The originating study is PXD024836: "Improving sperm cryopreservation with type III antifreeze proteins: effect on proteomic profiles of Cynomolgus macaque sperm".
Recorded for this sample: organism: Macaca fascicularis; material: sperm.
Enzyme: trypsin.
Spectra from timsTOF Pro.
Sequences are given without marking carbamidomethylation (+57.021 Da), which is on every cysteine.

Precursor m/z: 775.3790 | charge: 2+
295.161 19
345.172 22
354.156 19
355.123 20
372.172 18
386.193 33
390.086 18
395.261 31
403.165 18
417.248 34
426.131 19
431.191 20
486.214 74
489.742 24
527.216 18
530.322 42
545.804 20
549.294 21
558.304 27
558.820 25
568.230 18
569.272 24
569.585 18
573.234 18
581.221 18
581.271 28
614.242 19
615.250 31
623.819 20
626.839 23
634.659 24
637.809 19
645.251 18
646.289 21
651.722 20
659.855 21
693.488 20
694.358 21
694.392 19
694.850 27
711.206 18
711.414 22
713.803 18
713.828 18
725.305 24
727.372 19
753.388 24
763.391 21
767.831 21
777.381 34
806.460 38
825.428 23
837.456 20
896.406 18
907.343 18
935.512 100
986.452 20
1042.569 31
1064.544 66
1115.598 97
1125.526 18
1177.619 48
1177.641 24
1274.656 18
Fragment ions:
| m/z | ion |
|---|---|
| 417.248 | y3 +LER |
| 530.322 | y4 +L |
| 806.460 | y6 +LY |
| 935.512 | y7 +E |
| 1064.544 | y8 +E |
| 1177.641 | y9 +L |
| 486.214 | b4 |
| 615.250 | b5 +E |
| 355.123 | b3-H2O |
| 372.172 | internal-EEL |
ID: NEELEELYLLER
Match confidence: 0.90
Close rivals: none in contention
Mods: none | Elemental formula: C68H108N16O25 | Calculated mass: 1548.7672 Da | Precursor mass error: -15.3 ppm | Intensity explained: 26% | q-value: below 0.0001 | Residues whose order the peaks leave open: N1-E3, L7-Y8, L10-R12